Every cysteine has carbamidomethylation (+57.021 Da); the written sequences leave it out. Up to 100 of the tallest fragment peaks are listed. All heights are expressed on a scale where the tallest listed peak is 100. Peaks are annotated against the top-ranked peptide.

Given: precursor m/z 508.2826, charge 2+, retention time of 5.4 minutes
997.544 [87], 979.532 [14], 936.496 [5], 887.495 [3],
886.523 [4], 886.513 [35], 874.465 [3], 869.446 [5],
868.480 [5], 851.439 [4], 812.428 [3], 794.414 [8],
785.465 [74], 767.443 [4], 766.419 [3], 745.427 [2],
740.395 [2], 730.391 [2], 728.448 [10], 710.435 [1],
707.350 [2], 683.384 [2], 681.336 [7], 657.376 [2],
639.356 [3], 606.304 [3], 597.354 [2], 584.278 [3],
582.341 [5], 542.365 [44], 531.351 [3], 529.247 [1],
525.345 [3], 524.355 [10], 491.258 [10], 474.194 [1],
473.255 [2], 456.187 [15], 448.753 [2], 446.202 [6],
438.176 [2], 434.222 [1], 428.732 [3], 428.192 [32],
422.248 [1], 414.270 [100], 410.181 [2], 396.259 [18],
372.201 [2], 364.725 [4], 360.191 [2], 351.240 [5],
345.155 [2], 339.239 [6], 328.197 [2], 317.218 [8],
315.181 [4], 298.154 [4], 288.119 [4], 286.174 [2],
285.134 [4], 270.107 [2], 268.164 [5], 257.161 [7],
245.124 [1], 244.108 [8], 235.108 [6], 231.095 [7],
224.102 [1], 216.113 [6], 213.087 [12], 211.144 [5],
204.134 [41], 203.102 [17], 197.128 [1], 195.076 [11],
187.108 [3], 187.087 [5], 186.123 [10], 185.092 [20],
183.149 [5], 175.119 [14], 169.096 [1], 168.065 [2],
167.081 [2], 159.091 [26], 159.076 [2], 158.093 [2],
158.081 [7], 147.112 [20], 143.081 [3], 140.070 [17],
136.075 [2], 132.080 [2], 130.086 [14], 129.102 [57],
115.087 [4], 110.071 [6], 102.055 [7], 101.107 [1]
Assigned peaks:
147.112 y1 +K
204.134 y2 +G
317.218 y3 +L
414.270 y4 +P
542.365 y5 +K
728.448 y6 +W
364.725 y6^2+
785.465 y7 +G
886.513 y8 +T
231.095 b2 +ET
288.119 b3 +G
474.194 b4 +W
812.428 b7 +KPL
869.446 b8 +G
129.102 y1-H2O
130.086 y1-NH3
186.123 y2-H2O
187.108 y2-NH3
396.259 y4-H2O
213.087 b2-H2O
270.107 b3-H2O
456.187 b4-H2O
584.278 b5-H2O
681.336 b6-H2O
794.414 b7-H2O
851.439 b8-H2O
102.055 a1
203.102 a2
446.202 a4
159.076 int. TG
183.149 int. PL-CO
211.144 int. PL
216.113 int. GW-CO
244.108 int. GW
268.164 int. PLG
315.181 int. WK
339.239 int. KPL
345.155 int. TGW
372.201 int. GWK
101.107 imm K
159.091 imm W
Candidate sequences:
#1 ETGWKPLGK (99%)
Modified residues: none
Monoisotopic mass: 1014.5498 Da
Error: +0.8 ppm
Explained intensity: 63%
Cleavages seen: 8 of 8
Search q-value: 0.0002

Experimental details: The sample: material: cells. Digestion was done with trypsin. The data come from Orbitrap Fusion Lumos.